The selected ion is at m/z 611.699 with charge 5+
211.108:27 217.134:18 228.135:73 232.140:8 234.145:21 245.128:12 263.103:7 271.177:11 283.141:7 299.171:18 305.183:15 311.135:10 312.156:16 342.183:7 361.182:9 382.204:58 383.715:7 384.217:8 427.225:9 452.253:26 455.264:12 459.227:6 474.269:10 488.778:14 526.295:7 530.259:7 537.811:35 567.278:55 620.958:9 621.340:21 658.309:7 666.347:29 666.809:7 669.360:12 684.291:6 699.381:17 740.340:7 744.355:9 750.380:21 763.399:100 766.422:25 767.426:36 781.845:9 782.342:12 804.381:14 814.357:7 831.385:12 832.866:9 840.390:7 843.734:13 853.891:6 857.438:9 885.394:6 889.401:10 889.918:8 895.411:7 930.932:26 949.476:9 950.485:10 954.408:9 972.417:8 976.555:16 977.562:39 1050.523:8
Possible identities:
- VQAGAVTEAVHHHC[Carbamidomethyl]AEHGLTWPVDFASK [90%]
Molecular formula: C135H200N40O40S
Source protein: Oxidoreductase, FAD-binding (MXAN_6357, Q1CYP2)
Residues: 113-140
Order not shown by the fragments: V1-Q2, G4-A5, T7-L19, S27-K28
Peak identities: b(2)-NH3 = 211.108, b(2) = 228.135, y(2) = 234.145, DF internal = 263.103, a(3) = 271.177, b(3) = 299.171, y(3) = 305.183, PVD internal = 312.156, y(7)(2+) = 382.204, b(5) = 427.225, y(4) = 452.253, PVDF internal = 459.227, b(6) = 526.295, PVDFA internal = 530.259, y(5) = 567.278, y(6) = 666.347, b(14)-H2O(2+) = 740.340, y(7) = 763.399, b(16)-H2O(2+) = 840.390, y(22)(3+) = 843.734, y(8) = 949.476, y(8) isotope = 950.485, y(9) = 1050.523

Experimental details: The sample analysed here came from Myxococcus xanthus DK 1622. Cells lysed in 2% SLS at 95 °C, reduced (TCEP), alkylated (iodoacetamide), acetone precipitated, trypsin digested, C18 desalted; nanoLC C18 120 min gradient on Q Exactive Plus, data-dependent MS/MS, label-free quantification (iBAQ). Sample details: strain: DK1622 derivative. Enzyme: trypsin.